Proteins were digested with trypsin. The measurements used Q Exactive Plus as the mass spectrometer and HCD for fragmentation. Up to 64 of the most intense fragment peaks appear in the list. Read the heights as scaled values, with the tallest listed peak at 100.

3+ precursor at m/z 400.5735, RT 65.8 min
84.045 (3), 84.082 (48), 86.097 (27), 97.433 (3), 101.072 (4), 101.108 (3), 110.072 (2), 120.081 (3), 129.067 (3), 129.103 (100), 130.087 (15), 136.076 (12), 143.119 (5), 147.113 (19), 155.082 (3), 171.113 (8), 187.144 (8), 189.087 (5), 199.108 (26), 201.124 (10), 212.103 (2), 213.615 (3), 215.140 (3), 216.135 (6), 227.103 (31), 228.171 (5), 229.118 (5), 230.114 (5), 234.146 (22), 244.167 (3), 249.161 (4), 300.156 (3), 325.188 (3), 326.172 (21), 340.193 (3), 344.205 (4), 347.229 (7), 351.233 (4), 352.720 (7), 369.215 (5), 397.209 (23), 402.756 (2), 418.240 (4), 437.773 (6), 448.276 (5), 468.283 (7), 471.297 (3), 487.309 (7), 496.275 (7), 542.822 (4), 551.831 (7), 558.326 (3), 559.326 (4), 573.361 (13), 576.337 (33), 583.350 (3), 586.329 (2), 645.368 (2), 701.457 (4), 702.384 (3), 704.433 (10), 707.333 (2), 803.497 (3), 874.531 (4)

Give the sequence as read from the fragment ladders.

The neutral mass is 1198.699 Da for the 3+ precursor at m/z 400.5735.

Series: y; read from: C-terminus; start: water plus a proton (19.018):
y1 147.113: +128.095 = K
y2 234.146: +87.033 = S
y3 347.229: +113.083 = L/I
y4 448.276: +101.047 = T
y ion 576.337: +128.061 = possibly Q, or A + G (order not shown)
y ion 704.433: +128.096 = K
y ion 803.497: +99.064 = V
y ion 874.531: +71.034 = A
Delta (MH+ - last y): 325.17 = a gap that this step does not resolve

b ladder as read from the N-terminus, with a proton (1.007) as the base:
b2 227.103: +226.096 = possibly E + P (order not shown)
b3 326.172: +99.069 = V
b4 397.209: +71.037 = A
b5 496.275: +99.066 = V

Partial sequence: [226.096]VAVK[128.061]TLSK. I and L are not distinguished.

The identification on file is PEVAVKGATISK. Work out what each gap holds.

PE weighs 226.095, for the gap of 226.096.
GA weighs 128.059, for the gap of 128.061.
Its calculated mass is 1198.692 Da, and the precursor gives 1198.699.

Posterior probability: 0.99
Identified fragments: y(1)-H2O = 129.103 | K-NH3 immonium = 84.082 | y(6) = 576.337 | b(2) = 227.103 | L/I immonium = 86.097 | a(2) = 199.108 | b(4) = 397.209 | y(2) = 234.146 | b(3) = 326.172 | y(1) = 147.113 | y(1)-NH3 = 130.087 | y(7) = 704.433 | internal IS = 201.124 | internal VA = 171.113 | internal TI-CO = 187.144 | a(5) = 468.283 | y(7)^2 = 352.720 | b(5) = 496.275 | y(10)^2 = 487.309 | y(11)^2 = 551.831 | y(3) = 347.229 | y(9)^2 = 437.773 | y(2)-H2O = 216.135 | internal VK = 228.171 | internal VA-CO = 143.119 | internal GAT = 230.114 | y(4) = 448.276 | internal EV = 229.118 | a(4) = 369.215 | b(9)-H2O^2 = 418.240 | y(7)-NH3^2 = 344.205 | y(11)-H2O^2 = 542.822 | internal GA-CO = 101.072 | y(9) = 874.531 | internal EVA = 300.156 | internal TI = 215.140 | E-H2O immonium = 84.045 | K immonium = 101.108 | internal GA = 129.067 | y(6)-H2O = 558.326 | y(8) = 803.497 | internal GAT-H2O = 212.103